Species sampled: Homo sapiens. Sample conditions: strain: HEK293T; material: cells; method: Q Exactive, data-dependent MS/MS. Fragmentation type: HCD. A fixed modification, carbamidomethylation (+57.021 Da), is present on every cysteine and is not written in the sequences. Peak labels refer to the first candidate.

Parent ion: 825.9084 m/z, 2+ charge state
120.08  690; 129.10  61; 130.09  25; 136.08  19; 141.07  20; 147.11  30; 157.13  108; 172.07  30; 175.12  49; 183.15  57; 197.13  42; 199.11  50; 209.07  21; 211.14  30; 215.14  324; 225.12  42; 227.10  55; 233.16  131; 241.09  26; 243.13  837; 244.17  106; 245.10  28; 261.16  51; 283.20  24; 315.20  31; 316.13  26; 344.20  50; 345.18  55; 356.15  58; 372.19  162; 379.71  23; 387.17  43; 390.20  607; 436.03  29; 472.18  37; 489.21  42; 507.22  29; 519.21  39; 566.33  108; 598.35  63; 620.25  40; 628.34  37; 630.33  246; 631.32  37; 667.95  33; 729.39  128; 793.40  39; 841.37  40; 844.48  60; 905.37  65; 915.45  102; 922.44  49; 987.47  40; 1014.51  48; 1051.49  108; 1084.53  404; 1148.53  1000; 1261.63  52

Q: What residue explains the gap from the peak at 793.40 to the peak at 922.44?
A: Here the gap is 129.04, a match for glutamate (E) with its residue mass of 129.04.

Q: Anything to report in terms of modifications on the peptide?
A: Yes. Present: oxidation on M10.

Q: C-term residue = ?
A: K (lysine).

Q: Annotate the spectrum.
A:
m/z 147.11: y1
m/z 244.17: y2
m/z 315.20: y3
m/z 630.33: y6
m/z 793.40: y7
m/z 922.44: y8
m/z 1051.49: y9
m/z 1148.53: y10
m/z 1261.63: y11
m/z 631.32: y11++
m/z 243.13: b2
m/z 390.20: b3
m/z 729.39: b6
m/z 129.10: y1-H2O
m/z 130.09: y1-NH3
m/z 566.33: y6-CH4SO
m/z 225.12: b2-H2O
m/z 372.19: b3-H2O
m/z 215.14: a2
m/z 183.15: LP-CO internal
m/z 199.11: PE-CO internal
m/z 211.14: LP internal
m/z 227.10: PE internal
m/z 233.16: LF-CO internal
m/z 245.10: PM[+15.9949] internal
m/z 261.16: LF internal
m/z 356.15: PEE internal
m/z 387.17: PM[+15.9949]AA internal
m/z 519.21: PEEY internal
m/z 120.08: imm. F
m/z 136.08: imm. Y

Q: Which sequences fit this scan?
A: ELFLPEEYPM[+15.9949]AAPK
Estimated confidence: 99%
Lower-ranked matches: -

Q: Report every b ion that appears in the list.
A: b2, b3 and b6.